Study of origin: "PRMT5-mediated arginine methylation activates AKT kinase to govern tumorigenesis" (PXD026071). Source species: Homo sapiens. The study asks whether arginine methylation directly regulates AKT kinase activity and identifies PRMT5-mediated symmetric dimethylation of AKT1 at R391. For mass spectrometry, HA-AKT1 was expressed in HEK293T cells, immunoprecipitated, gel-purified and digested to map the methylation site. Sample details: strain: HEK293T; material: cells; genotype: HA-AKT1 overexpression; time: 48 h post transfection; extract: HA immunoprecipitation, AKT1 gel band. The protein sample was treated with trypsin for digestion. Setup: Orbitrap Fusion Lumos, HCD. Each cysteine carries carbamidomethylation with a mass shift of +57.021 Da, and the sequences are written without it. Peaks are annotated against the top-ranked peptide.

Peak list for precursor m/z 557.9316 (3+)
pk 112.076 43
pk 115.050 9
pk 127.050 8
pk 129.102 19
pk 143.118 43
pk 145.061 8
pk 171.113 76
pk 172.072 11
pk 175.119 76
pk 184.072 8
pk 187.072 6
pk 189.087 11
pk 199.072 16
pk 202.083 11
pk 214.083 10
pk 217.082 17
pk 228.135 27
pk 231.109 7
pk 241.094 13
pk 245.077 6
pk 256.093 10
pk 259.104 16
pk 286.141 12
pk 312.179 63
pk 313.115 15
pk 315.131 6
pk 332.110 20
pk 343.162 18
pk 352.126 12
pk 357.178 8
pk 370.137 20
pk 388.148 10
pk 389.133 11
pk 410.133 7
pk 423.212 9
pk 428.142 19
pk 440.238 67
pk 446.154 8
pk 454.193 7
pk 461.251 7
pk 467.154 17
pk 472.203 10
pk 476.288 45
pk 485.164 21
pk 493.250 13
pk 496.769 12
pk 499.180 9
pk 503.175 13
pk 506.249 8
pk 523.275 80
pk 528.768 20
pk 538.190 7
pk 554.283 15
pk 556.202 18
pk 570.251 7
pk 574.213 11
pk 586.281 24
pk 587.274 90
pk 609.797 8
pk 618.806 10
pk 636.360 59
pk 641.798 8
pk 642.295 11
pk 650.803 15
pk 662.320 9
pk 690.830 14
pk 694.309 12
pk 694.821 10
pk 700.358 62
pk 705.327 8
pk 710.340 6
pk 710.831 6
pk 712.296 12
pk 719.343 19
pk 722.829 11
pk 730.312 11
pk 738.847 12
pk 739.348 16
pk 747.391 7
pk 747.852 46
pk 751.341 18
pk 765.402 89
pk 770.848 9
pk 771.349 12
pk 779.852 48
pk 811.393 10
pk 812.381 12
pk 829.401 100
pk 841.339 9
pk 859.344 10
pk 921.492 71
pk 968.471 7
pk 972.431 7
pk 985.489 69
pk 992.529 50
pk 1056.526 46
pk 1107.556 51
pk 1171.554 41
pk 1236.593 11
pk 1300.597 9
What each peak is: 175.119 = y1 +R | 312.179 = y2 +H | 440.238 = y3 +Q | 587.274 = y4 +M(ox) | 700.358 = y5 +I | 829.401 = y6 +E | 985.489 = y7 +K(fo) | 493.250 = y7(2+) | 1056.526 = y8 +A | 528.768 = y8(2+) | 1171.554 = y9 +D | 586.281 = y9(2+) | 1300.597 = y10 +E | 650.803 = y10(2+) | 722.829 = y12(2+) +GS | 751.341 = y13(2+) +G | 779.852 = y14(2+) +G | 171.113 = b2 +LG | 228.135 = b3 +G | 972.431 = b10 | 423.212 = y3-NH3 | 523.275 = y4-CH4SO | 570.251 = y4-NH3 | 636.360 = y5-CH4SO | 765.402 = y6-CH4SO | 811.393 = y6-H2O | 812.381 = y6-NH3 | 921.492 = y7-CH4SO | 968.471 = y7-NH3 | 461.251 = y7-CH4SO(2+) | 992.529 = y8-CH4SO | 496.769 = y8-CH4SO(2+) | 1107.556 = y9-CH4SO | 554.283 = y9-CH4SO(2+) | 1236.593 = y10-CH4SO | 618.806 = y10-CH4SO(2+) | 641.798 = y10-H2O(2+) | 642.295 = y10-NH3(2+) | 690.830 = y12-CH4SO(2+) | 719.343 = y13-CH4SO(2+) | 747.852 = y14-CH4SO(2+) | 770.848 = y14-H2O(2+) | 143.118 = a2 | 115.050 = int(GG) | 127.050 = int(GS-H2O) | 145.061 = int(GS) | 172.072 = int(GGG) | 184.072 = int(GGS-H2O) | 187.072 = int(DA) | 189.087 = int(SE-CO) | 199.072 = int(SE-H2O) | 202.083 = int(GGS) | 217.082 = int(SE) | 245.077 = int(ED) | 259.104 = int(GGGS) | 286.141 = int(K(fo)E) | 332.110 = int(SED) | 343.162 = int(DAK(fo)) | 357.178 = int(AK(fo)E) | 389.133 = int(GSED) | 472.203 = int(EDAK(fo)) | 771.349 = y14-H2O(2+) isotope
Hits:
- LGGGSEDAK(fo)EIM(ox)QHR - 90%
Precursor error: +2.8 ppm
Matched intensity: 78%
Cleavages seen: 13 of 14
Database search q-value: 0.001
Source protein: RAC-alpha serine/threonine-protein kinase (AKT1, P31749)
Position in protein: 392-406
Neutral mass: 1670.773 Da
Residues whose order the peaks leave open: G4-S5